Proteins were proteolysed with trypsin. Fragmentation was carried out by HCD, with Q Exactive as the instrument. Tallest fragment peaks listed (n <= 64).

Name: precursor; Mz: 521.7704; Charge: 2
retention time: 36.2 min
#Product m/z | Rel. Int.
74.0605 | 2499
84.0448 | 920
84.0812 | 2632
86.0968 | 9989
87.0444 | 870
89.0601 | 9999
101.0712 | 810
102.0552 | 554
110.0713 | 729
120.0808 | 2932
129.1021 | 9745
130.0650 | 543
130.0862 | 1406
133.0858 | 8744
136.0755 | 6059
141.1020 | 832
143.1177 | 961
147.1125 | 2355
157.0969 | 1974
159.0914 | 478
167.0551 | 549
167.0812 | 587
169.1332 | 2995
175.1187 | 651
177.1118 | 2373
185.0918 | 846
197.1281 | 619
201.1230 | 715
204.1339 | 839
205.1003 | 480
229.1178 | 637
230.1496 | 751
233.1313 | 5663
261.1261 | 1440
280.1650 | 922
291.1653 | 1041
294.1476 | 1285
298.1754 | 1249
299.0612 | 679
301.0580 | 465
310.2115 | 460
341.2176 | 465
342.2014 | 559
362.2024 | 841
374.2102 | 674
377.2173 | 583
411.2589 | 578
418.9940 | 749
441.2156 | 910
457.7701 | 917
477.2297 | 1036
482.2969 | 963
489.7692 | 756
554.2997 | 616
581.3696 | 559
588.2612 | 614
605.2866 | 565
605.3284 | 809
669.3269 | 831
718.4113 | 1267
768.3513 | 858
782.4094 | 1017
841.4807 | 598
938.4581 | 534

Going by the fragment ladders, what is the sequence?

The neutral mass of the precursor (m/z 521.7704, 2+) is 1041.526 Da.

In the y series, reading runs from the C-terminus and begins at water plus a proton (19.018):
y1 147.1125: +128.0947 = K
y2 294.1476: +147.0351 = M(+15.99)
y3 441.2156: +147.0680 = F
y4 554.2997: +113.0841 = L/I
y5 669.3269: +115.0272 = D
y6 782.4094: +113.0825 = L/I
From the end of the y ladder to the whole peptide (MH+): 260.12 = a gap that may be L/I + M(+15.99), or P + Y (this step gives no order)

Starting from a proton (1.007), the b series reads from the N-terminus:
b2 261.1261: +260.1188 = a gap that may be L/I + M(+15.99), or P + Y (this step gives no order)
b3 374.2102: +113.0841 = L/I

The steps fix [gap 260.1188]LDLFM(ox)K, where a mass stands for residues that they leave open. L = Leu or Ile.

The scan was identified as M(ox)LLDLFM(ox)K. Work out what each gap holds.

Gap 260.1188 -> M(ox)L (260.119)
Whole peptide: calculated 1041.524 Da, measured 1041.526.

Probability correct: 0.99
Assigned peaks: {"immonium K-NH3": 84.0812, "immonium L/I": 86.0968, "immonium F": 120.0808, "y1-H2O": 129.1021, "y1-NH3": 130.0862, "y1": 147.1125, "b2-CH4SO": 197.1281, "y2-CH4SO": 230.1496, "a2": 233.1313, "b2": 261.1261, "y2": 294.1476, "b3-CH4SO": 310.2115, "internal LLD": 342.2014, "b3": 374.2102, "y3-CH4SO": 377.2173, "y3": 441.2156, "parent-CH4SO 2+": 489.7692, "y4": 554.2997, "y5-CH4SO": 605.3284, "y5": 669.3269, "y6-CH4SO": 718.4113, "y6": 782.4094}